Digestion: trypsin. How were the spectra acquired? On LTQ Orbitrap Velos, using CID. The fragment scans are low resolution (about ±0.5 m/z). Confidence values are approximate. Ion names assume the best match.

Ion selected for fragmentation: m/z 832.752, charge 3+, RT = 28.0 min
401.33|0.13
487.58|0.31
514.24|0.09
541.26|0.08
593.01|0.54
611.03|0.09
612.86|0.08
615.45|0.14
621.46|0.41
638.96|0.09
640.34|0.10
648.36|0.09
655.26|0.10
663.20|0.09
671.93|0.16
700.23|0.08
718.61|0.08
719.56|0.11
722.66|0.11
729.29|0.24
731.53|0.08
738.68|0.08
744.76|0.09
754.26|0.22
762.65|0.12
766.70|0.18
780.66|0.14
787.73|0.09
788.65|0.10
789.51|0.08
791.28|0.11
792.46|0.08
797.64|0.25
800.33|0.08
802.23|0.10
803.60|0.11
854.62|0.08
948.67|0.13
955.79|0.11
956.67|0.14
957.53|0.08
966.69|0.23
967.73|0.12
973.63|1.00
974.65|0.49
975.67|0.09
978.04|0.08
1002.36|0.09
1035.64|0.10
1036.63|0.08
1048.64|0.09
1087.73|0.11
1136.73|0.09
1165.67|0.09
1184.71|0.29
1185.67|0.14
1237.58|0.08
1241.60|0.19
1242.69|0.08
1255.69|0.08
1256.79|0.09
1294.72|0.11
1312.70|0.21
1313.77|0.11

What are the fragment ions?
- y3 +TDR[Label:13C(6)15N(4)], 401.33
- y4 +L, 514.24
- y5 +T, 615.45
- y6 +N, 729.29
- y8 +PF, 973.63
- y8++, 487.58
- y9 +N, 1087.73
- y10 +P, 1184.71
- y10++, 593.01
- y11 +G, 1241.60
- y11++, 621.46
- y12++ +T, 671.93
- y13++ +T, 722.66
- b5, 655.26
- b8 +VIV, 966.69
- b11 +STT, 1255.69
- b12 +G, 1312.70
- b14++ +PN, 762.65
- b19++, 1048.64
- y8-NH3, 956.67
- b8-H2O, 948.67
- b9-H2O, 1035.64
- b10-H2O, 1136.73
- b15-H2O++, 802.23
- y8-NH3 13C, 957.53
- b8 13C, 967.73
- y8 13C, 974.65
- b9-H2O 13C, 1036.63
- y10 13C, 1185.67
- y11 13C, 1242.69
- b12 13C, 1313.77

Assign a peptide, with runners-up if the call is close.
EYQPHVIVSTTGPNPFNTLTDR[Label:13C(6)15N(4)]
Conf.: 99%

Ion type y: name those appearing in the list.
y3, y4, y5, y6, y8, y9, y10, y11, y12 and y13.

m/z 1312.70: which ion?
That's b12 at m/z 1312.70, in other words the first 12 residues (EYQPHVIVSTTG), charge 1+.

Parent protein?
Alpha-adducin (Add1, Q9QYC0), residues 549 to 570.